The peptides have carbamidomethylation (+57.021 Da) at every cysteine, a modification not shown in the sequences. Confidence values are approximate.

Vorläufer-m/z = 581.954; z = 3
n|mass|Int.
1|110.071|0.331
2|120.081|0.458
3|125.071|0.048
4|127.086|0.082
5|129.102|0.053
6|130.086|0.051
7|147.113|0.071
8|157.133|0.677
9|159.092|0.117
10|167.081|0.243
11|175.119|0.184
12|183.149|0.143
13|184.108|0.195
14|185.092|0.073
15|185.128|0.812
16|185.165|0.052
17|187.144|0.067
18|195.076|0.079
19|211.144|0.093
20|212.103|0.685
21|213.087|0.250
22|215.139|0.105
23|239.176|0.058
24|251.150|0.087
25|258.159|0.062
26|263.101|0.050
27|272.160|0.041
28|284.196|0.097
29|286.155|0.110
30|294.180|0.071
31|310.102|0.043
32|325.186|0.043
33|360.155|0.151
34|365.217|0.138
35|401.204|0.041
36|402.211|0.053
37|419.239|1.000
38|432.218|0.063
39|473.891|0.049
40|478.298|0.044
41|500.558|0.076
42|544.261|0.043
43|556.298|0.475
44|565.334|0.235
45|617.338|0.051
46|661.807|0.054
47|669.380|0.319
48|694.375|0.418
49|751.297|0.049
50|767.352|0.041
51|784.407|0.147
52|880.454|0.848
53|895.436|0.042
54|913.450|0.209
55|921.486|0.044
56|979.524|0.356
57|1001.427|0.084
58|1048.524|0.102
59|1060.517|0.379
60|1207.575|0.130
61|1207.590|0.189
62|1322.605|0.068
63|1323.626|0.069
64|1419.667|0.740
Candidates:
  IPNPDFFEDLHPFR (99%)
Modifications: none
Elemental formula: C83H114N20O22
Theoretical neutral mass: 1742.8417 Da
Explained intensity: 54%
Species: Danio rerio
Labelled peaks: 419.24 is y3+, 1419.67 is y11+, 212.10 is internal-PN, 556.30 is y4+, 120.08 is immonium F, 1060.52 is y8+, 110.07 is immonium H, 669.38 is y5+, 213.09 is internal-PD, 913.45 is y7+, 184.11 is internal-PN-CO, 1207.59 is y9+, 175.12 is y1+, 360.16 is internal-PDF, 784.41 is y6+, 183.15 is a2+, 211.14 is b2+, 251.15 is internal-LH, 185.09 is internal-PD-CO, 1322.61 is y10+, 661.81 is y10++, 402.21 is y3-NH3+, 263.10 is internal-DF, 473.89 is y11+++, 544.26 is y13+++, 325.19 is b3+, 895.44 is y7-H2O+, 767.35 is y12++

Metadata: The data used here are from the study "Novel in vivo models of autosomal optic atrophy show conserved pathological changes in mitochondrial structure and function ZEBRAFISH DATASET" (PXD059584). Sample source (organism): Danio rerio. Recorded for this sample: material: larval heads. Digestion of the proteins employed trypsin. The mass spectrometer used for acquisition was Q Exactive. Charge deconvolution was applied to those fragments whose charge was readable.